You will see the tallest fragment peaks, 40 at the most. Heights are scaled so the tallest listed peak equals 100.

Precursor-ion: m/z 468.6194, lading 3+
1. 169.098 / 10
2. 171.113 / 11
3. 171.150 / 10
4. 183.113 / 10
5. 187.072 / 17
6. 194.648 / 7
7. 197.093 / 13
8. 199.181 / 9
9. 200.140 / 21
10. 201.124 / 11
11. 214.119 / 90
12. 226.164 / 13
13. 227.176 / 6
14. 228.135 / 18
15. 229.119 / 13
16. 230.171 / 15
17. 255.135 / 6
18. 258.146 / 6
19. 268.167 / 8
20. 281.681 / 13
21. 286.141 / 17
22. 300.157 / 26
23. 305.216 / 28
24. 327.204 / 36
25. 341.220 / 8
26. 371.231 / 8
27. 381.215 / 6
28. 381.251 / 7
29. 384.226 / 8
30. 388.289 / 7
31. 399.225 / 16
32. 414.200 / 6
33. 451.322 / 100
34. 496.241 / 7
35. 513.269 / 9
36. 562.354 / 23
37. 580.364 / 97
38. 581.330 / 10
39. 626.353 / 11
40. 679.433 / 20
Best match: VNILGEVVEK[TMTpro], confident
Molecular formula: C57[13C]7H111N13[15N]2O19 | Protein match: Beta-adducin (Add2, Q9QYB8) | Neutral mass: 1402.836 Da
Fragment ions:
1. 169.098 / 10 <none>
2. 171.113 / 11 <internal LG>
3. 171.150 / 10 <none>
4. 183.113 / 10 <none>
5. 187.072 / 17 <internal GE>
6. 194.648 / 7 <none>
7. 197.093 / 13 <b2-17>
8. 199.181 / 9 <internal IL-28>
9. 200.140 / 21 <internal NI-28>
10. 201.124 / 11 <internal EV-28>
11. 214.119 / 90 <b2>
12. 226.164 / 13 <y1^2>
13. 227.176 / 6 <internal IL>
14. 228.135 / 18 <internal NI>
15. 229.119 / 13 <internal EV>
16. 230.171 / 15 <none>
17. 255.135 / 6 <none>
18. 258.146 / 6 <none>
19. 268.167 / 8 <none>
20. 281.681 / 13 <y2-18^2>
21. 286.141 / 17 <internal GEV>
22. 300.157 / 26 <internal LGE>
23. 305.216 / 28 <cleaved tag>
24. 327.204 / 36 <b3>
25. 341.220 / 8 <internal NIL>
26. 371.231 / 8 <none>
27. 381.215 / 6 <none>
28. 381.251 / 7 <none>
29. 384.226 / 8 <none>
30. 388.289 / 7 <none>
31. 399.225 / 16 <internal LGEV>
32. 414.200 / 6 <none>
33. 451.322 / 100 <y1>
34. 496.241 / 7 <none>
35. 513.269 / 9 <none>
36. 562.354 / 23 <y2-18>
37. 580.364 / 97 <y2>
38. 581.330 / 10 <none>
39. 626.353 / 11 <b6>
40. 679.433 / 20 <y3>

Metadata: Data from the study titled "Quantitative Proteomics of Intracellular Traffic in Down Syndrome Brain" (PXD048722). Organism of origin: Mus musculus. Experimental condition: strain: Ts65Dn x B6C3F1 offspring; material: cerebral cortex synaptic fraction; extract: Triton-insoluble synaptic fraction. Digested with trypsin. These spectra were measured on Orbitrap Fusion.